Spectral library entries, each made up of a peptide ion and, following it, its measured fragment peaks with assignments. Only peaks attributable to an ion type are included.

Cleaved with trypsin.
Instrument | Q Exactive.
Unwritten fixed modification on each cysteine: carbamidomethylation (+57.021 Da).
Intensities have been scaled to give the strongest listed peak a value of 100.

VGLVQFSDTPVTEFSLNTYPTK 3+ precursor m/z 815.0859
120.081	70	imm F
136.075	13	imm Y
147.113	11	y1
169.133	20	int. PV-CO
171.113	12	int. GL
197.128	13	int. PV
203.103	10	int. TE-CO
216.097	10	int. NT
228.135	12	int. VQ
231.098	13	int. TE
248.160	18	y2
270.181	54	b3
327.203	12	y3-H2O
345.214	100	y3
398.239	10	int. GLVQ
497.309	14	b5
508.277	35	y4
723.369	26	y6
836.455	30	y7
923.485	30	y8
929.474	21	b9-H2O
947.482	28	b9
1053.529	12	y9-NH3
1070.552	34	y9
1244.648	11	b12
1300.638	20	y11
Estimated confidence: 99%

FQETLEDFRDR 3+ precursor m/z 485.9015
112.087	3	imm R-NH3
120.081	100	imm F
158.092	2	y1-NH3
175.119	19	y1
187.144	6	int. TL-CO
203.102	3	int. ET-CO
213.087	5	int. ET-H2O
215.139	3	int. TL
230.114	2	int. QE-CO
231.098	4	int. ET
243.134	1	int. LE
258.109	1	int. QE
259.107	5	b2-NH3
276.134	8	b2
288.647	2	y4-NH3++
290.146	4	y2
297.161	36	y4++
354.674	7	y5++
358.161	1	int. LED
419.198	6	y6++
429.221	3	y3-NH3
475.738	9	y7++
517.256	2	y8-H2O++
526.262	16	y8++
575.302	1	y4-H2O
576.287	4	y4-NH3
581.778	12	y9-H2O++
590.783	26	y9++
593.316	3	y4
645.807	3	y10-H2O++
646.300	23	y10-NH3++
654.813	6	y10++
691.316	6	y5-NH3
708.342	1	y5
819.375	1	y6-H2O
820.359	8	y6-NH3
933.442	3	y7-NH3
Estimated confidence: 99%

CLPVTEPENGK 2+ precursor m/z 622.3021
129.102	5	y1-H2O
130.086	6	y1-NH3
133.043	16	a1
147.113	5	y1
169.134	30	int. PV-CO
183.113	6	int. VT-H2O
197.128	17	int. PV
201.123	4	int. VT
204.135	4	y2
246.127	100	a2
274.122	10	b2
280.165	6	int. PVT-H2O
298.176	9	int. PVT
301.151	4	y3-NH3
318.177	11	y3
341.146	5	int. PEN
427.219	8	int. PVTE
476.740	5	y9-H2O++
485.747	12	y9++
527.247	8	y5-NH3
544.273	66	y5
673.317	7	y6
774.364	34	y7
873.434	8	y8
953.460	6	y9-NH3
970.483	36	y9
Estimated confidence: 99%